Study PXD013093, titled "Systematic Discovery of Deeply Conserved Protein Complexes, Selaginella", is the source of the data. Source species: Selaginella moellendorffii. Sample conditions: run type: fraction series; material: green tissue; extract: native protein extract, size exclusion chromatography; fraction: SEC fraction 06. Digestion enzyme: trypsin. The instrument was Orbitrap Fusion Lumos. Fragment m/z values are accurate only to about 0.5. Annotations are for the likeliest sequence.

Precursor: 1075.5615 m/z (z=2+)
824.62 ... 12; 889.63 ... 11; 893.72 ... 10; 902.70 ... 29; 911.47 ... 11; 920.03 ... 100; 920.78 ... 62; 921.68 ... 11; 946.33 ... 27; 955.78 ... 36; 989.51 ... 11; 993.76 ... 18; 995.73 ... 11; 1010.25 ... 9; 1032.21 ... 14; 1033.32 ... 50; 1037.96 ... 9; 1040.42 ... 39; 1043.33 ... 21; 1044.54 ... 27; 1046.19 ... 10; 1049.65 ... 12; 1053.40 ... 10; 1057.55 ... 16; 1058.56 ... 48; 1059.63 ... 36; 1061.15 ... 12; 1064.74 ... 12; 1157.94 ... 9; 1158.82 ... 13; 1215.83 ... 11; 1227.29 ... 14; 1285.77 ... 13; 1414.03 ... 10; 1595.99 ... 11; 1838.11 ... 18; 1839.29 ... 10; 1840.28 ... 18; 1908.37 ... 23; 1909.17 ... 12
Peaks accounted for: 1058.56 is y9 | 1157.94 is y10 +V | 1285.77 is y11 +Q | 1414.03 is y12 +Q | 1838.11 is y16 | 993.76 is b10 | 1064.74 is a11 | 1059.63 is y9+i | 1839.29 is y16+i
Best match: GALAPAQQQQVLQELESDPK (fairly confident)
Modified residues: none; Formula: C92H152N26O33; Calculated monoisotopic mass: 2149.1015 Da; Mass error: +3.2 ppm; Intensity explained: 21%; Bond coverage: 5 of 19; Order not shown by the fragments: G1-A4, P5-Q8, L12-K20